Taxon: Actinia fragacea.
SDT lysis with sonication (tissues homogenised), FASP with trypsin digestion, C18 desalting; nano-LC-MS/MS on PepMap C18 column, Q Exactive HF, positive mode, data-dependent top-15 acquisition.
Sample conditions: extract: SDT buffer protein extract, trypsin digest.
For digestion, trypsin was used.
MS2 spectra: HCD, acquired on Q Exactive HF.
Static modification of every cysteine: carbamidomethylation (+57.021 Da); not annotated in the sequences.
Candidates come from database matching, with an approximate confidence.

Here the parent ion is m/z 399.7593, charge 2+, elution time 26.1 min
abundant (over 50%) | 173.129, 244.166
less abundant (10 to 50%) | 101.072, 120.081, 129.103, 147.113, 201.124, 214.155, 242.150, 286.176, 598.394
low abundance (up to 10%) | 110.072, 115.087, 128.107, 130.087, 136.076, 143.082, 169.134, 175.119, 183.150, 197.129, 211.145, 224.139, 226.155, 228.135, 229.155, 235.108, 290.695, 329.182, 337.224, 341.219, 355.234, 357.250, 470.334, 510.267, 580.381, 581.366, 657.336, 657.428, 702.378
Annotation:
101.072 Imm-Q
129.103 y1-H2O
130.087 y1-NH3
147.113 y1
173.129 a2
183.150 IP-CO internal
201.124 b2
211.145 IP internal
214.155 QI-CO internal
226.155 y2-H2O
228.135 VQ internal
242.150 QI internal
244.166 y2
329.182 b3
341.219 VQI internal
355.234 QII internal
357.250 y3
470.334 y4
581.366 y5-NH3
598.394 y5
Proposed peptides:
#1 TVQIIPK | 0.90
#2 ISQIIPK | 0.05
Another sequence also explains some of the peaks.
Elemental formula: C37H67N9O10
Theoretical neutral mass: 797.5011 Da
Error: +3.7 ppm
Matched intensity: 73%
Stretches of unproven order: T1-V2